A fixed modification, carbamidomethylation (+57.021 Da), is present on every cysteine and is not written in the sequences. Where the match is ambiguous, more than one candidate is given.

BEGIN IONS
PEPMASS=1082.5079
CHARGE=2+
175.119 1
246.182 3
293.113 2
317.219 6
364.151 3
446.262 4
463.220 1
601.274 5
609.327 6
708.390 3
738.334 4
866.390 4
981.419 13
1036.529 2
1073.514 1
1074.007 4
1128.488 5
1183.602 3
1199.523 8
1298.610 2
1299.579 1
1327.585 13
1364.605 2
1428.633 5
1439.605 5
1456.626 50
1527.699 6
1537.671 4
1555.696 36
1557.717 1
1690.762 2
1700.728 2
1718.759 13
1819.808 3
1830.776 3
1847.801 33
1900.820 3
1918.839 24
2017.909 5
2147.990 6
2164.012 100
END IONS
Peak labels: 246.182 is y2 +VK, 317.219 is y3 +A, 446.262 is y4 +E, 609.327 is y5 +Y, 708.390 is y6 +V, 1036.529 is y9 +AQE, 1183.602 is y10 +F, 601.274 is b4, 738.334 is b5 +H, 866.390 is b6 +Q, 981.419 is b7 +D, 1128.488 is b8 +F, 1199.523 is b9 +A, 1327.585 is b10 +Q, 1456.626 is b11 +E, 1555.696 is b12 +V, 1718.759 is b13 +Y, 1847.801 is b14 +E, 1918.839 is b15 +A, 2017.909 is b16 +V, 1439.605 is b11-NH3, 1830.776 is b14-NH3, 1900.820 is b15-H2O, 1428.633 is a11, 1527.699 is a12, 1690.762 is a13, 1819.808 is a14, 1073.514 is precursor-H2O++, 1074.007 is precursor-NH3++, 2164.012 is precursor, 293.113 is internal-YE, 364.151 is internal-YEA, 463.220 is internal-VYEA
Candidate sequences: {"REWEHQDFAQEVYEAVK": "99%"}
Calculated monoisotopic mass: 2163.0021 Da; Explained intensity: 95%; Bonds covered: 13 of 16; Protein: Glucose-6-phosphate 1-dehydrogenase (zwf, A0ABY3ZA83); Position in protein: 63-79

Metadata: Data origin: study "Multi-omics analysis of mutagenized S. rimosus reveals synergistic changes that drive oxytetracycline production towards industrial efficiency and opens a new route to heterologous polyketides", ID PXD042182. The specimen is from Streptomyces rimosus subsp. rimosus. Multi-omics comparison of wild-type Streptomyces rimosus with a classical-mutagenesis oxytetracycline hyperproducer, and a derivative in which the oxytetracycline cluster was deleted, grown in mannitol minimal medium. Label-free proteomes were taken during the oxytetracycline production phase (24 h) in biological triplicates. The runs here are MaxQuant peak-list partitions that each contain spectra from all samples. The protease used was trypsin. MS/MS acquired on Q Exactive HF. Note that fragments of known charge are reported as if singly charged.